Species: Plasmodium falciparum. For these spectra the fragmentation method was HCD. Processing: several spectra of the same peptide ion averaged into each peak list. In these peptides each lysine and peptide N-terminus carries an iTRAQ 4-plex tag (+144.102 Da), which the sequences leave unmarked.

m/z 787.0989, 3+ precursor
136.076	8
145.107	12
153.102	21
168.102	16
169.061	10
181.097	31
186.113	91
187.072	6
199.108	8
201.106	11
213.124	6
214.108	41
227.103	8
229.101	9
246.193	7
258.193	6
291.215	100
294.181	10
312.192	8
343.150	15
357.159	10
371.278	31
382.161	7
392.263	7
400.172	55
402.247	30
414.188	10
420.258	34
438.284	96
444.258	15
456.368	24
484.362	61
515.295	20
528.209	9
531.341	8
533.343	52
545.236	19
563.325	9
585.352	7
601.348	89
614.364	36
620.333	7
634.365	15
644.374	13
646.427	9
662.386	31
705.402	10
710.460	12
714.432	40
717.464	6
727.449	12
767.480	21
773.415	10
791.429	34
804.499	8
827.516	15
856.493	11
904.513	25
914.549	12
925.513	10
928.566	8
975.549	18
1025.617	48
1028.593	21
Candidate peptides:
1. ILLPEGFNPMQALEELEK - near certain, 99%
PTMs: only the fixed ones | Chemical formula: C102[13C]6H175N23[15N]2O31S | Theoretical neutral mass: 2358.2749 Da | Explained intensity: 41% | Cleavages seen: 14 of 17 | Order taken from the database: P4-E5, P9-Q11
Matched peaks:
whole tag: 145.107
b1: 258.193
y1: 291.215
int(NPM): 343.150
int(PMQ): 357.159
b2: 371.278
y2-18: 402.247
y2: 420.258
a3: 456.368
b3: 484.362
y3: 533.343
int(PEGFN): 545.236
y4-18: 644.374
y4: 662.386
b5: 710.460
b6: 767.480
y5-18: 773.415
y5: 791.429
y6: 904.513
b7: 914.549
y7: 975.549
b8: 1028.593